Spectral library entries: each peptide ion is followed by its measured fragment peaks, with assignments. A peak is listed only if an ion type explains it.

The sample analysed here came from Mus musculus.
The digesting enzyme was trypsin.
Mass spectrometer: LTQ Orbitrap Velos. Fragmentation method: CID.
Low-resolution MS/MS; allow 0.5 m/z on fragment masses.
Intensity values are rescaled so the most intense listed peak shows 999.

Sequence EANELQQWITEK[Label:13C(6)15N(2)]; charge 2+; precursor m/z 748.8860
mz 1183.0 intensity 145 y9
mz 1113.7 intensity 219 b9 isotope
mz 1112.6 intensity 251 b9
mz 1094.7 intensity 191 b9-H2O
mz 1054.8 intensity 158 y8 isotope
mz 1053.7 intensity 365 y8
mz 999.6 intensity 85 b8
mz 981.6 intensity 403 b8-H2O
mz 941.8 intensity 274 y7 isotope
mz 940.7 intensity 999 y7
mz 923.7 intensity 267 y7-NH3
mz 813.7 intensity 179 y6 isotope
mz 812.6 intensity 706 y6
mz 796.6 intensity 240 b7-NH3
mz 795.6 intensity 237 b7-H2O or y6-NH3
mz 684.7 intensity 779 y5 or y11++
mz 667.4 intensity 150 b6-H2O or y5-NH3
mz 557.5 intensity 213 b5
mz 540.3 intensity 147 b5-NH3
mz 498.4 intensity 285 y4
mz 444.4 intensity 65 b4
mz 426.3 intensity 414 b4-H2O
mz 385.4 intensity 388 y3
mz 297.4 intensity 157 b3-H2O
Assignment confidence: 99%

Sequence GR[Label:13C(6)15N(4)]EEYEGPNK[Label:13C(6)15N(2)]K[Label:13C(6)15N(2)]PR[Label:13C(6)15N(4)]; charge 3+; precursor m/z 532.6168
mz 832.5 intensity 105 b7 isotope
mz 831.5 intensity 255 b7
mz 822.7 intensity 69 y7
mz 775.4 intensity 208 b6 isotope
mz 774.5 intensity 692 b6
mz 766.5 intensity 25 y6 isotope
mz 765.6 intensity 80 y6
mz 687.1 intensity 85 y11++
mz 669.6 intensity 36 y5 isotope
mz 668.6 intensity 227 y5
mz 657.9 intensity 47 b11++
mz 651.5 intensity 113 y5-NH3
mz 650.5 intensity 45 y5-H2O
mz 646.5 intensity 54 b5 isotope
mz 645.4 intensity 197 b5
mz 627.4 intensity 33 b5-H2O
mz 557.9 intensity 137 y9++
mz 555.5 intensity 44 y4 isotope
mz 554.4 intensity 254 y4
mz 483.3 intensity 59 b4 isotope
mz 482.3 intensity 238 b4
mz 418.4 intensity 280 y3
mz 411.8 intensity 999 y7++
mz 400.3 intensity 39 y3-H2O
mz 383.3 intensity 87 y6++
mz 353.4 intensity 40 b3
mz 282.3 intensity 262 y2
mz 264.3 intensity 38 y2-H2O
mz 185.1 intensity 61 y1
Assignment confidence: 99%

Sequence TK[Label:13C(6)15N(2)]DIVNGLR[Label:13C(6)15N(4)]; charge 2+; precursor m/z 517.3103
mz 849.6 intensity 20 b8
mz 797.6 intensity 339 y7 isotope
mz 796.6 intensity 999 y7
mz 779.5 intensity 33 y7-NH3
mz 778.5 intensity 22 y7-H2O
mz 682.5 intensity 119 y6 isotope
mz 681.5 intensity 361 y6
mz 679.4 intensity 24 b6
mz 569.4 intensity 85 y5 isotope
mz 568.4 intensity 452 y5
mz 565.4 intensity 59 b5
mz 470.4 intensity 46 y4 isotope
mz 469.3 intensity 248 y4
mz 466.5 intensity 239 b4 or y8++
mz 452.3 intensity 26 y4-NH3
mz 448.3 intensity 22 b4-H2O
mz 355.3 intensity 44 y3
mz 354.3 intensity 24 b3 isotope
mz 353.3 intensity 136 b3
mz 335.3 intensity 55 b3-H2O
mz 238.2 intensity 135 b2
mz 220.2 intensity 56 b2-H2O
Assignment confidence: 99%

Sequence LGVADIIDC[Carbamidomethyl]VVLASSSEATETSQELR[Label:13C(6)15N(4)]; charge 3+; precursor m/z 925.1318
mz 1340.9 intensity 208 b13 isotope
mz 1339.8 intensity 453 b13
mz 1321.9 intensity 114 b13-H2O or y25-H2O++
mz 1295.4 intensity 999 b25++
mz 1268.8 intensity 323 b12
mz 1239.0 intensity 393 b24++
mz 1155.8 intensity 519 b11
mz 1137.8 intensity 171 b11-H2O
mz 1103.1 intensity 110 y20++
mz 1056.7 intensity 168 b10
mz 1046.6 intensity 135 y19++
mz 1045.8 intensity 108 y9 isotope
mz 1044.8 intensity 463 y9
mz 1026.7 intensity 126 y9-H2O
mz 973.6 intensity 240 y8
mz 872.7 intensity 396 y7
mz 743.6 intensity 546 y6
mz 670.7 intensity 164 b13++
mz 642.5 intensity 380 y5
mz 555.4 intensity 161 y4
mz 427.3 intensity 139 y3
Assignment confidence: 99%